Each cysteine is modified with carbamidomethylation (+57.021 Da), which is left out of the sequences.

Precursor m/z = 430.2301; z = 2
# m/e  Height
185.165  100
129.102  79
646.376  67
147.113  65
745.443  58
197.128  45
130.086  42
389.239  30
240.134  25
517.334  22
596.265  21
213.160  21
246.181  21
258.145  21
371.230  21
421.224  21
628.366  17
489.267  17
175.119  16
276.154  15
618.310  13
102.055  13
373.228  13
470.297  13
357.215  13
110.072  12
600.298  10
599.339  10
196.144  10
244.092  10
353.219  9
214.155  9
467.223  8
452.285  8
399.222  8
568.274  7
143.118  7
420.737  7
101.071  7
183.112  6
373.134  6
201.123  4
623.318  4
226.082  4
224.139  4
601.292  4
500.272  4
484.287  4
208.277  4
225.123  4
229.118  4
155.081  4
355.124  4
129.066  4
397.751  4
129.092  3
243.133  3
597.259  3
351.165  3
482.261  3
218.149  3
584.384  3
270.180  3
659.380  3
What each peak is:
  147.11 y1
  246.18 y2
  489.27 y4
  618.31 y5
  129.10 y1-H2O
  130.09 y1-NH3
  357.22 y3-H2O
  600.30 y5-H2O
  601.29 y5-NH3
  224.14 b2-H2O
  225.12 b2-NH3
  467.22 b4-H2O
  596.27 b5-H2O
  597.26 b5-NH3
  101.07 a1
  214.16 a2
  421.22 precursor-H2O(2+)
  355.12 internal ENE-H2O
  373.13 internal ENE
  102.06 imm E
Best hit: QLENEVK (confidence 0.98)
Matched intensity: 36%
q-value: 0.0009
Source protein: Periplakin (PPL, O60437)
Precursor neutral mass: 858.446 Da
Stretches of unproven order: Q1-L2, N4-E5
Likely also present: IVEKLEK, 2+, precursor 429.77. Ions: b2 213.16, y2 276.15, y3 389.24, b4 470.30, y4 517.33, y5 646.38, y6 745.44

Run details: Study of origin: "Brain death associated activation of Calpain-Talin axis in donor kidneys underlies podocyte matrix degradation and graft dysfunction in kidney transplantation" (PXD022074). The sample was taken from Homo sapiens. Experimental condition: run type: fraction series; material: kidney cortex biopsy, pooled; fraction: gel slice 05. Enzymatic digestion was performed using trypsin. The measurements were made on Q Exactive HF.